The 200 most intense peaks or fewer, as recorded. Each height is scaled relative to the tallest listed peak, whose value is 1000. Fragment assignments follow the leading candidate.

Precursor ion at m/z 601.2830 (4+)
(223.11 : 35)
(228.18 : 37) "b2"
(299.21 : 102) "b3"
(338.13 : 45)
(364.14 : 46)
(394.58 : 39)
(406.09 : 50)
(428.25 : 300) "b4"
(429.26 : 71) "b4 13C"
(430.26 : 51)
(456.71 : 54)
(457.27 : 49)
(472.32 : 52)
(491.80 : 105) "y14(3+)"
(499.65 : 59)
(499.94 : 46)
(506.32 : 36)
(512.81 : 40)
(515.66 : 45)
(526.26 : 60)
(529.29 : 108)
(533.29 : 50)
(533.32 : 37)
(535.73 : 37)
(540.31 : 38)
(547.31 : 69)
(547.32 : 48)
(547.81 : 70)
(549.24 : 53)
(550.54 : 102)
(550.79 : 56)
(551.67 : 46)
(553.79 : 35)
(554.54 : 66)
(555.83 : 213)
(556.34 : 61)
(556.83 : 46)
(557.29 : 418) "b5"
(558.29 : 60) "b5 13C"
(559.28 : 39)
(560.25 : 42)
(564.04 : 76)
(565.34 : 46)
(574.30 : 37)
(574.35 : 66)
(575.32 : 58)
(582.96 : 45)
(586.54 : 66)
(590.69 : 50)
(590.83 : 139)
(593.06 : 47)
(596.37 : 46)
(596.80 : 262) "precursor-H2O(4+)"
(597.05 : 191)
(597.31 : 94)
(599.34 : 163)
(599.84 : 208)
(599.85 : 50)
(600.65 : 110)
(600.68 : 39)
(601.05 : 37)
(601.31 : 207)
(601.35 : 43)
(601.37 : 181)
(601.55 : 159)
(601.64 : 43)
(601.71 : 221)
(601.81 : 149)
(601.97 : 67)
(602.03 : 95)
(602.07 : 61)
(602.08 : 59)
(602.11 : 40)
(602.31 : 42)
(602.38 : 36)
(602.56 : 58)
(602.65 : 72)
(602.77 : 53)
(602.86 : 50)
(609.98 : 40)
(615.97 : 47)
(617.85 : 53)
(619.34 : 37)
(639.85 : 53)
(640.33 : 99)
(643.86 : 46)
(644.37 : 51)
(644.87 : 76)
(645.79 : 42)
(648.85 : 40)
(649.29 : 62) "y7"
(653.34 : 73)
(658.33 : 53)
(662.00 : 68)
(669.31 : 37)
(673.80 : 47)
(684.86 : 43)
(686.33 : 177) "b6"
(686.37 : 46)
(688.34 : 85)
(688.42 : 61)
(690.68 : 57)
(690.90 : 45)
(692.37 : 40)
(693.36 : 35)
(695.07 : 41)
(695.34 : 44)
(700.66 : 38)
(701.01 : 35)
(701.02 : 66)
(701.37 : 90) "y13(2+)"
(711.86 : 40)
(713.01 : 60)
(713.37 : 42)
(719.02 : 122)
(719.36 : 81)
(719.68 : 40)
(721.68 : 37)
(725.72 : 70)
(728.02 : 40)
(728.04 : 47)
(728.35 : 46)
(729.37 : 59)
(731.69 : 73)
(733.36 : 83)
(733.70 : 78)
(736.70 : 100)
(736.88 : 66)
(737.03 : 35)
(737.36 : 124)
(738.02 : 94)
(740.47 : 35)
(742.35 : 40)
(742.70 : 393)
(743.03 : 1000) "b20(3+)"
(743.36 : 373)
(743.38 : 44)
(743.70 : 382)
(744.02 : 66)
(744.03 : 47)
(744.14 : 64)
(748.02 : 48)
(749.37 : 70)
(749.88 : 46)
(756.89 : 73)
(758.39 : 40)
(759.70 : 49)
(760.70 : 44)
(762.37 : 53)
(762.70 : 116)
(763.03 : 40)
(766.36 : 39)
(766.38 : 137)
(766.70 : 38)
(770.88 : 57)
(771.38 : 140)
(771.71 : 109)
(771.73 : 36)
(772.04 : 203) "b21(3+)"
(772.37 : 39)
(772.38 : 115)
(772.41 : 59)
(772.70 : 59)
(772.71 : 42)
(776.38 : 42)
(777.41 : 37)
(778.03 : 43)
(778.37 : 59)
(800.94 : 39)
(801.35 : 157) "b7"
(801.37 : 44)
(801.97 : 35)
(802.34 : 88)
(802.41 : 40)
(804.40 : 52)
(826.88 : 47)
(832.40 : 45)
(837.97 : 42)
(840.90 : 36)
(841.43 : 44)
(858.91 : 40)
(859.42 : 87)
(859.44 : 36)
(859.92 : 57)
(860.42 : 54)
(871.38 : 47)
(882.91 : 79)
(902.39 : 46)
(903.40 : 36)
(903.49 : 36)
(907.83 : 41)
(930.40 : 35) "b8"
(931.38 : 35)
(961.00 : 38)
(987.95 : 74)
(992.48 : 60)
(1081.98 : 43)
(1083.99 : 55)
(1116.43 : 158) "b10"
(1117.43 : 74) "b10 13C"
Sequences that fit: {"RAAEEEDEADPKRQKTENGASA": "very high"}
Modifications: none | Calculated monoisotopic mass: 2401.1106 Da | Error: -3.2 ppm | Intensity explained: 21% | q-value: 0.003 | Taxon: Homo sapiens | Precursor neutral mass: 2401.103 Da | Cleavage: one end was not made by the enzyme

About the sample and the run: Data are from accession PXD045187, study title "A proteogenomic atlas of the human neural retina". Organism: Homo sapiens. Sample details: material: neural retina; clinical group: healthy (no visual impairment). The peptides come from proteins digested with chymotrypsin. Analysis was carried out on timsTOF Pro 2. The fragment scans are low resolution (about ±0.5 m/z).